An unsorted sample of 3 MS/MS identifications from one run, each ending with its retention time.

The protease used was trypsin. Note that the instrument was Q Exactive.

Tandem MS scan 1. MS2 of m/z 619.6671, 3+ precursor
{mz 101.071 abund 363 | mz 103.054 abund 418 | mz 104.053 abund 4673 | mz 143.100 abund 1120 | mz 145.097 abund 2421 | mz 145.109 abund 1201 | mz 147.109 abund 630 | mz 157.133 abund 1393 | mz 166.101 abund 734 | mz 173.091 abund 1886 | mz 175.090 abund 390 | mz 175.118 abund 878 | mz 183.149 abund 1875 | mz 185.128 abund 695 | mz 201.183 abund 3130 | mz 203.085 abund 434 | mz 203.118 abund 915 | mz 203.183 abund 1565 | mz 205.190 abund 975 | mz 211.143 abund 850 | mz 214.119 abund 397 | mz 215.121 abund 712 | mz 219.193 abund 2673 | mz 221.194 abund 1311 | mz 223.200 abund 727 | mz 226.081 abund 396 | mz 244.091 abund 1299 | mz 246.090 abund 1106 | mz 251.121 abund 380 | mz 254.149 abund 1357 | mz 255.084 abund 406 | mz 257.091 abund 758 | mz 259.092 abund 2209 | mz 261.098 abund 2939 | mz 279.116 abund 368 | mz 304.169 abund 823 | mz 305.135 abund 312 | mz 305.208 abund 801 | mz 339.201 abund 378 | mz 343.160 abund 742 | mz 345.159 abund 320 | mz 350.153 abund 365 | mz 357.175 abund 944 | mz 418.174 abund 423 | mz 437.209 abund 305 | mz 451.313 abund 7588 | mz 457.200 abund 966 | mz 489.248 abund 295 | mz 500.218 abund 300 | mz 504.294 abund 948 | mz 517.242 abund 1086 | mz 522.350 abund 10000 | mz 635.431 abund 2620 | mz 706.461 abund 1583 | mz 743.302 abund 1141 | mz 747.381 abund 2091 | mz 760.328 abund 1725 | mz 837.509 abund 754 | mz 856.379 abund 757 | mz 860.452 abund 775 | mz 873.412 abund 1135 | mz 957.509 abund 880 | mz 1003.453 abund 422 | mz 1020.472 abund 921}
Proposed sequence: TAMNVNEIFMAIAK[iTRAQ8plex]
Confidence: confident, 99%
Peak annotations: {"522.350": "y2", "451.313": "y1", "104.053": "imm M", "635.431": "y3", "145.097": "a2", "173.091": "b2", "760.328": "b7", "706.461": "y4", "157.133": "internal-AI-CO", "244.091": "internal-NE", "743.302": "b7-NH3", "873.412": "b8", "246.090": "internal-MN", "517.242": "b5", "457.200": "internal-NVNE", "357.175": "internal-NEI", "1020.472": "b9", "305.208": "intact tag", "856.379": "b8-NH3", "837.509": "y5", "343.160": "internal-VNE", "185.128": "internal-AI", "203.085": "internal-AM", "418.174": "b4", "1003.453": "b9-NH3", "214.119": "internal-NV", "226.081": "internal-NE-H2O", "175.090": "internal-AM-CO", "251.121": "internal-FM-CO", "279.116": "internal-FM", "350.153": "internal-FMA", "345.159": "internal-MNV", "500.218": "b5-NH3", "489.248": "a5"}
Recorded at 56.6 min

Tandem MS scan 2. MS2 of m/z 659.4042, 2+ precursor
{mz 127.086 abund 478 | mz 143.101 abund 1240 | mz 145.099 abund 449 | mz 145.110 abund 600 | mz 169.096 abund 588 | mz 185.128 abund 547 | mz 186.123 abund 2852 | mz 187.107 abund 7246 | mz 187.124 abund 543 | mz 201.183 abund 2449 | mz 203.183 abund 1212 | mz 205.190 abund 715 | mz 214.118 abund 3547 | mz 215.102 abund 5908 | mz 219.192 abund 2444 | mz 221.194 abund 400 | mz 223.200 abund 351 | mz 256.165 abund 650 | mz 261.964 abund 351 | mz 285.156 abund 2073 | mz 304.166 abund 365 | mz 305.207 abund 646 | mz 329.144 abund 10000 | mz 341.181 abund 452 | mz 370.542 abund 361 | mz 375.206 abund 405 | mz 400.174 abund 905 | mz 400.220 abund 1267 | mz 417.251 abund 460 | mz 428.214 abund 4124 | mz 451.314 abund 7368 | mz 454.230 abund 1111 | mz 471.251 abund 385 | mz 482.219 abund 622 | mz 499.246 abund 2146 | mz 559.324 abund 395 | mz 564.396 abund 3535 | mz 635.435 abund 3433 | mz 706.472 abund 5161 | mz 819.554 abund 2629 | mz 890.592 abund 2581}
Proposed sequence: DVNVAIAAIK[iTRAQ8plex]
Confidence: confident, 99%
Peak annotations: {"329.144": "b3", "451.314": "y1", "187.107": "a2", "215.102": "b2", "706.472": "y4", "428.214": "b4", "214.118": "internal-VN", "564.396": "y2", "635.435": "y3", "186.123": "internal-VN-CO", "819.554": "y5", "890.592": "y6", "499.246": "b5", "285.156": "internal-NVA", "256.165": "internal-AIA", "482.219": "b5-NH3", "185.128": "internal-AI", "471.251": "a5"}
Recorded at 33.4 min

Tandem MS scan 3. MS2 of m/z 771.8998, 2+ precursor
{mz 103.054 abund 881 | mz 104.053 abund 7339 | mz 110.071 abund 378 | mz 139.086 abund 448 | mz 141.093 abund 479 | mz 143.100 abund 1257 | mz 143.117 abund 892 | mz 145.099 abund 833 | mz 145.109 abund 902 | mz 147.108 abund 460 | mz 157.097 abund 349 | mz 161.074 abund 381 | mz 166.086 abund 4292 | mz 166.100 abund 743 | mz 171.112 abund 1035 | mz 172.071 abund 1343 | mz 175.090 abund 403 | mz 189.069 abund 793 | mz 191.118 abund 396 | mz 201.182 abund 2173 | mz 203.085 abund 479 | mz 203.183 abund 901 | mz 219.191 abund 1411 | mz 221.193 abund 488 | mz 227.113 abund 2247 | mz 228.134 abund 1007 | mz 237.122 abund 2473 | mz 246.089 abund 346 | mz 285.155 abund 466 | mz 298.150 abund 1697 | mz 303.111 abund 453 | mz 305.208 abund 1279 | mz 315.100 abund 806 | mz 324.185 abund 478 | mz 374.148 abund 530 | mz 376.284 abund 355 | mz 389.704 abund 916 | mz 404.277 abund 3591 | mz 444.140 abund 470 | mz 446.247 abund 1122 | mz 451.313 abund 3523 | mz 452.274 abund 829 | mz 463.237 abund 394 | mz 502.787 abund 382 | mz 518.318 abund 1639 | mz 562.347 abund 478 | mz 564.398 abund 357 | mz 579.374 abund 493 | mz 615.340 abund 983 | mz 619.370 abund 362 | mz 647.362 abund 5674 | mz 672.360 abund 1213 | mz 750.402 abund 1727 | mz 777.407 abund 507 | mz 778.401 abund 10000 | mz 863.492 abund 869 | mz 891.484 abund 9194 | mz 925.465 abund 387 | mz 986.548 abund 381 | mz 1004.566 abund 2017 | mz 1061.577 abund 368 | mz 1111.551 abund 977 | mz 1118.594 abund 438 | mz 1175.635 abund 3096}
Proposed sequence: [iTRAQ8plex]-VNEMIIGGGMAF
Confidence: confident, 99%
Peak annotations: {"778.401": "b4", "891.484": "b5", "104.053": "imm M", "647.362": "b3", "166.086": "y1", "404.277": "b1", "1175.635": "b9", "237.122": "y2", "1004.566": "b6", "750.402": "a4", "518.318": "b2", "172.071": "internal-GGG", "305.208": "intact tag", "171.112": "internal-IG", "228.134": "internal-IGG", "143.117": "internal-IG-CO", "863.492": "a5", "189.069": "internal-GM", "203.085": "internal-MA", "285.155": "internal-IGGG", "303.111": "internal-GGGM", "1118.594": "b8", "175.090": "internal-MA-CO", "161.074": "internal-GM-CO", "986.548": "b6-H2O", "1061.577": "b7", "619.370": "a3", "376.284": "a1", "246.089": "internal-GGM"}
Recorded at 57.0 min